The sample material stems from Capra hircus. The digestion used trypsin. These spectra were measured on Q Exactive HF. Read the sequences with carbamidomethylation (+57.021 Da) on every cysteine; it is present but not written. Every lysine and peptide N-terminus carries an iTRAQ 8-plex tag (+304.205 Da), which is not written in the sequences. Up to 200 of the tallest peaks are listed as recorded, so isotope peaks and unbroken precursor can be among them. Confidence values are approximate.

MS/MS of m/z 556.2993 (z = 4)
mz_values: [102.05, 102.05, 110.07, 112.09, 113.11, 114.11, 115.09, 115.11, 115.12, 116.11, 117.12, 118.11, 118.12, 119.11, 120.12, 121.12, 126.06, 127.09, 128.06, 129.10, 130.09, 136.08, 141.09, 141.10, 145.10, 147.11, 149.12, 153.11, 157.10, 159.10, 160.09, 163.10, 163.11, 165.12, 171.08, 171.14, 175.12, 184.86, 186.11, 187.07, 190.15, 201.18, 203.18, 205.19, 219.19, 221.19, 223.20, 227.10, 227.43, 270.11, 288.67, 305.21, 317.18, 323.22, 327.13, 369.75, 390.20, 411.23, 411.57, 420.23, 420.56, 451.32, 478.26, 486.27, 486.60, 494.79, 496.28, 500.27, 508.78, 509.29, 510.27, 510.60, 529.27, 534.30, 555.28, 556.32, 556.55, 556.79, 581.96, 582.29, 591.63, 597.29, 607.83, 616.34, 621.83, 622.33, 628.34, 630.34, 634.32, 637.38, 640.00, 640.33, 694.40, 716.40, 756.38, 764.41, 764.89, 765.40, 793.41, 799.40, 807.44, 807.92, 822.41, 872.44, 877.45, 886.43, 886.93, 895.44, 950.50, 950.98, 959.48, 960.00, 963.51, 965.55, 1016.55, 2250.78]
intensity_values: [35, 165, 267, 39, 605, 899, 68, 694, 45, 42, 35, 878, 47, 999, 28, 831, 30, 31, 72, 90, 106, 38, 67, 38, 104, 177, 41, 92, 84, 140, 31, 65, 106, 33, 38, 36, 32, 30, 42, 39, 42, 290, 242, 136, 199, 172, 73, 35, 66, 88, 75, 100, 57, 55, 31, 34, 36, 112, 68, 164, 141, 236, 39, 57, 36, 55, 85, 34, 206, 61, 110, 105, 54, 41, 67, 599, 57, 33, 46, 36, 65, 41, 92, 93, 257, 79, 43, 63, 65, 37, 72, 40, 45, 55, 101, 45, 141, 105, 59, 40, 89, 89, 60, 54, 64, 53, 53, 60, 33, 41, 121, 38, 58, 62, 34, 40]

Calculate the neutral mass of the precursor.
Multiplying (m/z − 1.00728) by 4 gives a neutral mass of 2221.168 Da.

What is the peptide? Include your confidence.
DRGPFRPEPGDGGEK
Estimated probability: 98%

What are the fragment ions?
{"102.05": "imm E", "112.09": "imm R-NH3", "113.11": "reporter ion", "114.11": "reporter ion", "115.11": "reporter ion", "115.12": "reporter ion", "116.11": "reporter ion", "117.12": "reporter ion", "118.11": "reporter ion", "118.12": "reporter ion", "119.11": "reporter ion", "120.12": "reporter ion", "121.12": "reporter ion", "270.11": "internal PGD", "288.67": "b2++", "305.21": "intact tag", "317.18": "b3++", "327.13": "internal PGDG", "420.23": "b1+", "420.56": "b8+++", "451.32": "y1+", "508.78": "b6-NH3++", "509.29": "b6-NH3++ 13C", "510.27": "b11+++", "510.60": "b11+++ 13C", "529.27": "b12+++", "616.34": "b3-NH3+", "621.83": "b8-NH3++", "622.33": "b8-NH3++ 13C", "630.34": "b8++", "637.38": "y3+", "694.40": "y4+", "756.38": "b11-NH3++", "764.89": "b11++", "765.40": "b11++ 13C", "793.41": "b12++", "877.45": "b14-H2O++", "886.43": "b14++", "886.93": "b14++ 13C", "963.51": "y7+", "1016.55": "b6-NH3+"}